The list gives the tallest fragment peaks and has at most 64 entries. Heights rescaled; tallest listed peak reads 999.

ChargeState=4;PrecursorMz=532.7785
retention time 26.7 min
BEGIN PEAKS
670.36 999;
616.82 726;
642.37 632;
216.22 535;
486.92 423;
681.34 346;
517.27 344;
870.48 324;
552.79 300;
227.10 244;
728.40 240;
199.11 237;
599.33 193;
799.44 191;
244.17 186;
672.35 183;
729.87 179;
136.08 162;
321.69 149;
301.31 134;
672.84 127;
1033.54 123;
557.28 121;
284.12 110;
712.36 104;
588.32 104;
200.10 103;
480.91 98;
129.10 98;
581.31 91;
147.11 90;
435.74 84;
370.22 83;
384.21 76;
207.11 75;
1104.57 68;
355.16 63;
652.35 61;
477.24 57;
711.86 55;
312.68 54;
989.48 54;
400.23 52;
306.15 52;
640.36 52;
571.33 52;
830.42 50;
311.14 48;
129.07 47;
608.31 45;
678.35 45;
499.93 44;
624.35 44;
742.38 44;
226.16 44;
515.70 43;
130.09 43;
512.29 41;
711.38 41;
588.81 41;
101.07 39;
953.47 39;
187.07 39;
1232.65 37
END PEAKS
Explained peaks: 101.07: Q immonium, 129.07: internal GA, 129.10: y1-H2O, 130.09: y1-NH3, 136.08: Y immonium, 147.11: y1, 187.07: internal EG, 199.11: internal PE-CO, 200.10: internal GAA, 226.16: y2-H2O, 227.10: internal PE, 244.17: y2, 284.12: internal PEG, 306.15: internal AAY, 355.16: internal APEG, 384.21: b8^2+, 400.23: y8^2+, 435.74: y9^2+, 477.24: b10^2+, 486.92: y15^3+, 512.29: b5, 517.27: y10^2+, 552.79: y11^2+, 571.33: a6, 581.31: b6-H2O, 588.32: y12^2+, 599.33: b6, 608.31: y13-NH3^2+, 616.82: y13^2+, 642.37: a7, 652.35: b7-H2O, 670.36: b7, 672.35: y21^3+, 672.84: y14-NH3^2+, 681.34: y14^2+, 711.38: y7-NH3, 728.40: y7, 729.87: y15^2+, 799.44: y8, 870.48: y9, 1033.54: y10, 1104.57: y11, 1232.65: y13
Proposed sequence: LQRGGSAPEGAAYAAPRGSSPK - 0.99
Modifications: none
Matched intensity: 80%
Cleavages seen: 14 of 21
Source protein: Catenin delta-2 (Ctnnd2, O35927)
Position in protein: 277-298
Order taken from the database: Q2-G5, P16-S20

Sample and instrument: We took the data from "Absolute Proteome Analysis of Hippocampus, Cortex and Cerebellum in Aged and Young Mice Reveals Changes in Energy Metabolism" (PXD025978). This one is from Mus musculus. The protein sample was treated with trypsin for digestion. How were the spectra acquired? On Q Exactive HF, using HCD.